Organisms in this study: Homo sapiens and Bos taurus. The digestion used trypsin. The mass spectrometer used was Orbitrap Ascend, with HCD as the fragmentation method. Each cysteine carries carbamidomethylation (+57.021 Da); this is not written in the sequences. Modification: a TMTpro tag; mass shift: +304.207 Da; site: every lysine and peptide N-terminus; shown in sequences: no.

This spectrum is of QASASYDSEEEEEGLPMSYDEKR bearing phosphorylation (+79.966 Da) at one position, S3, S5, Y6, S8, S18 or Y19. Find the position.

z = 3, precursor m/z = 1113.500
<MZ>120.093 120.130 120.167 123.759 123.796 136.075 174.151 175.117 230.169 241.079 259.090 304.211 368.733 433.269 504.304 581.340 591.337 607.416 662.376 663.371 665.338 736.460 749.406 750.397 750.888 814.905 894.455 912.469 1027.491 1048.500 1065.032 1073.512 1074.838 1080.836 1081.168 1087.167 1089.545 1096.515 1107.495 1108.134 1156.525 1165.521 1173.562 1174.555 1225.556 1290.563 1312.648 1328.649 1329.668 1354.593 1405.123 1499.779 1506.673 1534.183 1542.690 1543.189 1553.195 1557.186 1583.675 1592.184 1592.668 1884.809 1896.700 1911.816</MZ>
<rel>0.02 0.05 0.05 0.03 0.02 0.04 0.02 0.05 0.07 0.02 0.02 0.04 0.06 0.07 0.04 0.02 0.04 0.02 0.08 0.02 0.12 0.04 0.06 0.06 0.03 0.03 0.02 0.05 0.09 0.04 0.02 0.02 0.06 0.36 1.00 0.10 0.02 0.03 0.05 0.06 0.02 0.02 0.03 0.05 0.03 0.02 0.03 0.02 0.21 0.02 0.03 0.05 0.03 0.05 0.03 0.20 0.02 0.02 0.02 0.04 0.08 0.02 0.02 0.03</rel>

Ion(s) b6 at 912.469 and b7 at 1027.491: match for S8, no match for Y6. The fragment evidence, b5 at 749.406, b6 at 912.469 and b7 at 1027.491, agrees with S8 but not with S5. Evidence: b4 at 662.376, b5 at 749.406 and b7 at 1027.491. Fits S8. Does not fit S3. It is on S8, making the peptide QASASYDS[+79.9663]EEEEEGLPMSYDEKR.

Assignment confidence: firm
What each peak is:
- 136.08: imm Y
- 175.12: y1
- 241.08: int EE-H2O
- 259.09: int EE
- 304.21: y2(2+)
- 368.73: y3(2+)
- 433.27: b1
- 504.30: b2
- 591.34: b3
- 607.42: y2
- 662.38: b4
- 665.34: y8(2+)
- 736.46: y3
- 749.41: b5
- 750.40: y10(2+)
- 814.91: y11(2+)
- 894.46: b6-H2O
- 912.47: b6
- 1027.49: b7
- 1080.84: prec-H3PO4(3+)
- 1081.17: prec-H3PO4(3+) iso1
- 1096.52: b8-H3PO4
- 1107.50: prec-H2O(3+)
- 1225.56: b9-H3PO4
- 1312.65: y8-NH3
- 1329.67: y8
- 1354.59: b10-H3PO4
- 1499.78: y10
- 1896.70: b14
- 1911.82: b15-H3PO4